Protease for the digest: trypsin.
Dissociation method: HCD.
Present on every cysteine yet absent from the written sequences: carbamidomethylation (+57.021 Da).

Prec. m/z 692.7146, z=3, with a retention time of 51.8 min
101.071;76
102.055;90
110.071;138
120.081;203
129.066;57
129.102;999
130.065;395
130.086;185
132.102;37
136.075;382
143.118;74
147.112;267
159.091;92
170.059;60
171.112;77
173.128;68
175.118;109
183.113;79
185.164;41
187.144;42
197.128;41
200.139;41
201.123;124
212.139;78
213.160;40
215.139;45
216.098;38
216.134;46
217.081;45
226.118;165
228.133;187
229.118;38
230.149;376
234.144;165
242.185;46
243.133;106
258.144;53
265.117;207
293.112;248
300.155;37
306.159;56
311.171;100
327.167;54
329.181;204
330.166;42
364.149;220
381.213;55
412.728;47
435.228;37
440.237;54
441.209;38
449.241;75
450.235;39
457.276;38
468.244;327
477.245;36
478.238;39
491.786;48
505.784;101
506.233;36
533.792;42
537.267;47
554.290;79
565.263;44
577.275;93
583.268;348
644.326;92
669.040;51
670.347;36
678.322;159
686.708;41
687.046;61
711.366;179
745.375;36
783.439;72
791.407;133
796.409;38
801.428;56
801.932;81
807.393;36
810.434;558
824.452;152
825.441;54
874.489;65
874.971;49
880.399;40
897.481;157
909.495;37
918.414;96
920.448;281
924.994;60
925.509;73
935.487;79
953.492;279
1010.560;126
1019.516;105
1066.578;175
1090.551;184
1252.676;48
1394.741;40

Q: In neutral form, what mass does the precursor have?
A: Using (m/z − 1.00728) × 3, the mass is 2075.122 Da.

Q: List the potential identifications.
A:
#1 AGVTKPQTNLLELKN[Deamidated]SFSK (0.99)

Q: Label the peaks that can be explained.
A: 129.102 y1-H2O, 810.434 y14++, 230.149 internal-TK, 583.268 y5, 468.244 y4, 953.492 y8, 147.112 y1, 329.181 b4, 120.081 F immonium, 228.133 b3, 130.086 y1-NH3, 711.366 y6, 1066.578 y9, 234.144 y2, 226.118 internal-PQ, 897.481 b9, 824.452 y7, 1010.560 b10, 201.123 internal-VT, 243.133 internal-LE, 505.784 b10++, 311.171 b4-H2O, 102.055 E immonium, 801.932 y14-H2O++ M+1, 183.113 internal-VT-H2O, 935.487 y8-H2O, 554.290 internal-PQTNL, 212.139 internal-TK-H2O, 101.071 a2, 449.241 b9++, 783.439 b8, 173.128 internal-VT-CO, 874.489 y15++, 687.046 parent-NH3+++, 924.994 y16++, 129.066 b2, 801.428 y14-H2O++, 381.213 y3, 327.167 internal-PQT, 440.237 b9-H2O++, 258.144 internal-GVT, 669.040 y18+++, 1252.676 b12, 412.728 y7++, 242.185 internal-LK, 216.134 y2-H2O, 215.139 internal-LE-CO, 565.263 y5-H2O, 533.792 y9++, 686.708 parent-H2O+++, 200.139 a3, 1394.741 y12, 450.235 y4-H2O, 441.209 internal-PQTN, 457.276 b5, 216.098 internal-TN, 477.245 y8++